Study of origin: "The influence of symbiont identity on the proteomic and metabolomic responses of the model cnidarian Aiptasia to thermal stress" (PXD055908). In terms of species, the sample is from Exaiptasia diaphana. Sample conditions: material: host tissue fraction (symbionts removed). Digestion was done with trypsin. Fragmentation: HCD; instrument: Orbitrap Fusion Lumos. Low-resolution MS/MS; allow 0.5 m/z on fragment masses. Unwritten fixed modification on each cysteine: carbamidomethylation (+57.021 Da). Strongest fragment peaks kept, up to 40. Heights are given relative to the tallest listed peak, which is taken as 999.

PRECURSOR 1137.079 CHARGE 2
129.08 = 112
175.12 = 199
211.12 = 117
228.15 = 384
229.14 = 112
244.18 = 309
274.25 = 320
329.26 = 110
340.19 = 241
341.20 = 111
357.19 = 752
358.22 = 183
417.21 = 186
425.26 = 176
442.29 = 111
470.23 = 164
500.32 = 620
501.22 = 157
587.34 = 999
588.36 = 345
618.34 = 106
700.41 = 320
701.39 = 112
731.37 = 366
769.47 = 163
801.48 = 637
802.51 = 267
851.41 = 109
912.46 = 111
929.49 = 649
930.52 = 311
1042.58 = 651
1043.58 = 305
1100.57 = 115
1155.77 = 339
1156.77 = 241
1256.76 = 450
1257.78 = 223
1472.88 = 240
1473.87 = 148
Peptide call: LNEIDTDSETLLQTISPEVR, probability 99%
Modifications: none | Monoisotopic mass: 2272.1434 Da | Share of listed intensity explained: 85% | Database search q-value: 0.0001 | Source protein: Uncharacterized protein (A0A913XLR9) | Protein's organism: Exaiptasia diaphana | Stretches of unproven order: L1-N2, D5-D7, S8-E9, P17-E18
Fragment matches:
m/z 175.12: y1+
m/z 211.12: b2-NH3+
m/z 228.15: b2+
m/z 274.25: y2+
m/z 329.26: a3+
m/z 340.19: b3-NH3+
m/z 357.19: b3+
m/z 358.22: b3+ isotope
m/z 442.29: a4+
m/z 470.23: b4+
m/z 500.32: y4+
m/z 501.22: y4+ isotope
m/z 587.34: y5+
m/z 588.36: y5+ isotope
m/z 700.41: y6+
m/z 701.39: y6+ isotope
m/z 801.48: y7+
m/z 802.51: y7+ isotope
m/z 912.46: y8-NH3+
m/z 929.49: y8+
m/z 930.52: y8+ isotope
m/z 1042.58: y9+
m/z 1043.58: y9+ isotope
m/z 1100.57: b10-H2O+
m/z 1155.77: y10+
m/z 1156.77: y10+ isotope
m/z 1256.76: y11+
m/z 1257.78: y11+ isotope
m/z 1472.88: y13+
m/z 1473.87: y13+ isotope